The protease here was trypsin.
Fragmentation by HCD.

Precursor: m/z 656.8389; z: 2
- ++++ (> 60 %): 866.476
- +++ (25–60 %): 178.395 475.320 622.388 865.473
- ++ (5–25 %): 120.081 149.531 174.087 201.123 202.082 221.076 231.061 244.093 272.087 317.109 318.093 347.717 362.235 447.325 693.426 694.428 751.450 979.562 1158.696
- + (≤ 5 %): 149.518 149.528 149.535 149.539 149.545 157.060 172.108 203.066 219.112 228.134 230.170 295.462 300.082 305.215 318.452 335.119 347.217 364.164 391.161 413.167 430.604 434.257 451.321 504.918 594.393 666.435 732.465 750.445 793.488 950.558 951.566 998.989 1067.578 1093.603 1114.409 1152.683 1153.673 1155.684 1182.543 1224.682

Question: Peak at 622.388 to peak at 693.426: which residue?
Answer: The step is 71.038; alanine (A) has residue mass 71.037 and matches it.

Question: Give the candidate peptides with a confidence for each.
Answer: (tmtpro)-GIFAGDINSD
Confidence in the match: 99%

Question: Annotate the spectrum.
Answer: {"865.473": "b(6)", "475.320": "b(2)", "622.388": "b(3)", "362.235": "b(1)", "317.109": "y(3)-H2O", "221.076": "y(2)", "693.426": "b(4)", "318.093": "y(3)-NH3", "120.081": "imm F", "244.093": "internal AGD", "447.325": "a(2)", "203.066": "y(2)-H2O", "391.161": "internal FAGD", "750.445": "b(5)", "594.393": "a(3)", "305.215": "intact tag", "335.119": "y(3)"}